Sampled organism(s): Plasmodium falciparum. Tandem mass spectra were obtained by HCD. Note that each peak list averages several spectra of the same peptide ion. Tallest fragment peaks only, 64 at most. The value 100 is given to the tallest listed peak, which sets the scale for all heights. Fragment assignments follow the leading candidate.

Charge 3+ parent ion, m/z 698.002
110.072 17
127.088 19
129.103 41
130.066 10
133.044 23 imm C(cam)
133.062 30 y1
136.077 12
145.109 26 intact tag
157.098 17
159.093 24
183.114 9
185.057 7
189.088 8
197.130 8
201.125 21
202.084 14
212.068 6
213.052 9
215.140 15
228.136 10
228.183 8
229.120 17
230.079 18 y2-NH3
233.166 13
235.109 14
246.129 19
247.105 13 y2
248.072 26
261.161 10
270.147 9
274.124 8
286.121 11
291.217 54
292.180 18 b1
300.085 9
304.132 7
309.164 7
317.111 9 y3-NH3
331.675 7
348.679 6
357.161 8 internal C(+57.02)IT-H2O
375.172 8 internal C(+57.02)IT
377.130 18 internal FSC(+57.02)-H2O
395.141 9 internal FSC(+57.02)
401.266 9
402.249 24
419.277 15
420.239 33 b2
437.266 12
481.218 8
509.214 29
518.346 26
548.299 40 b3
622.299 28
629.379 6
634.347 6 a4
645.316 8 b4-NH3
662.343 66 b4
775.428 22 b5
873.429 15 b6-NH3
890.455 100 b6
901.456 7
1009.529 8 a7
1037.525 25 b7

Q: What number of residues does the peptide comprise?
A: 16 residues in total.

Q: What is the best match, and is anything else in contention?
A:
* (+144.10)-FQQNLDFLFSC(+57.02)ITSNN (99%)